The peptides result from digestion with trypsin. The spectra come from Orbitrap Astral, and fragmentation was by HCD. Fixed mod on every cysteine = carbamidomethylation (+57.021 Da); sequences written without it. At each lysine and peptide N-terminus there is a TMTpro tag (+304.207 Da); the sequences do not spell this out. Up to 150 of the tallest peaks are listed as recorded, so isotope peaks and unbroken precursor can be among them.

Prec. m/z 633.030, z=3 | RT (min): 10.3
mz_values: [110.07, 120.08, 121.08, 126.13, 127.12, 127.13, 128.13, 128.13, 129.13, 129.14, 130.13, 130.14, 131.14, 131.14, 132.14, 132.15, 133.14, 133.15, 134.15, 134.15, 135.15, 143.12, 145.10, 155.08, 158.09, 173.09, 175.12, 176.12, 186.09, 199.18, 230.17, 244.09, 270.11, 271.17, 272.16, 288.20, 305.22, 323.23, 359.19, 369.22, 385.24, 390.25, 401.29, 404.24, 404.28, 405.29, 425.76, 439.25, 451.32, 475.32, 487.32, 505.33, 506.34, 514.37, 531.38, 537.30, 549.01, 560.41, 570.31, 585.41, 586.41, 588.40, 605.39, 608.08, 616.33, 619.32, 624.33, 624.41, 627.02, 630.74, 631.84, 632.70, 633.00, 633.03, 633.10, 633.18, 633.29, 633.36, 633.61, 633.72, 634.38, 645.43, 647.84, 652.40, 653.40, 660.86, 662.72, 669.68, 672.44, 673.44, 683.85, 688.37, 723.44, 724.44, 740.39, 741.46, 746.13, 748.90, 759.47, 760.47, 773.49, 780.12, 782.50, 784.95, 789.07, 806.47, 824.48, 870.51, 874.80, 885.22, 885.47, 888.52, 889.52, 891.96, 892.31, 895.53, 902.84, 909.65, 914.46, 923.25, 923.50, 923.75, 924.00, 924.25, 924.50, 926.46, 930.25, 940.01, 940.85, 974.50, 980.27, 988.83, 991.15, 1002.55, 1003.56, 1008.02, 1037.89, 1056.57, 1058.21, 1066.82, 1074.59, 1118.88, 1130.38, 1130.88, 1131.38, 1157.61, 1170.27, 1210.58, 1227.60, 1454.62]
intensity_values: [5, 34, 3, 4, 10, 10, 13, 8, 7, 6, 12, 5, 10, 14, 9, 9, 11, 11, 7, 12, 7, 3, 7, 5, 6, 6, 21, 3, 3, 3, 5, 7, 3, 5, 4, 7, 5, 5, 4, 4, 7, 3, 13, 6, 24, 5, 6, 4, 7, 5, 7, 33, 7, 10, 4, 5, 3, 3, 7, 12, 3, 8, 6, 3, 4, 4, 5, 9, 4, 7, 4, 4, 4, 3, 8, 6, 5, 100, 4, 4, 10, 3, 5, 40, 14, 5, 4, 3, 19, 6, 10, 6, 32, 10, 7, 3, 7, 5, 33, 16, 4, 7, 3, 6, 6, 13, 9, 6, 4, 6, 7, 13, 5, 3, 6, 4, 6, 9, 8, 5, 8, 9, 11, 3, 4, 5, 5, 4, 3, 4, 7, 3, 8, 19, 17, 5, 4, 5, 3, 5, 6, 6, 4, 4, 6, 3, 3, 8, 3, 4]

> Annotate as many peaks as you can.
y1 (175.12); y2 (288.20); y3 (401.29); y4 (514.37); y5 (585.41); y6 (672.44); y7 (759.47); y8 (888.52); y9 (1002.55); y10++ (537.30); b1 (404.28); b2 (505.33); b3 (652.40); b4 (723.44); b5 (824.48); b6 (895.53); y1-NH3 (158.09); y2-NH3 (271.17); y7-H2O (741.46); y8-H2O (870.51); y10-NH3 (1056.57); y11-NH3 (1157.61); y13-NH3++ (688.37); b2-H2O (487.32); b5-H2O (806.47); a3 (624.41); precursor-H2O+++ (627.02); precursor+++ (633.03); internal-AT-CO (145.10); internal-AT-H2O (155.08); internal-AT (173.09); internal-AN (186.09); internal-NE (244.09); internal-SAL (272.16); internal-SSAL (359.19); internal-SALL (385.24); imm F (120.08); reporter ion (126.13); reporter ion (127.12); reporter ion (127.13); reporter ion (128.13); reporter ion (128.13); reporter ion (129.13); reporter ion (129.14); reporter ion (130.13); reporter ion (130.14); reporter ion (131.14); reporter ion (131.14); reporter ion (132.14); reporter ion (132.15); reporter ion (133.14); reporter ion (133.15); reporter ion (134.15); reporter ion (134.15); reporter ion (135.15); imm F isotope (121.08); y1 isotope (176.12); b1 isotope (405.29); b2 isotope (506.34); y5 isotope (586.41); b3 isotope (653.40); y6 isotope (673.44); b4 isotope (724.44); y7 isotope (760.47); y8 isotope (889.52); y9 isotope (1003.56)

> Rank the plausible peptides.
VTFATANESSALLIR
Conf.: 0.99

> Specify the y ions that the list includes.
y1, y2, y3, y4, y5, y6, y7, y8, y9 and y10.

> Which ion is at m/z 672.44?
The annotation at m/z 672.44 is y6, which stands for the last 6 residues (SALLIR), charge 1+.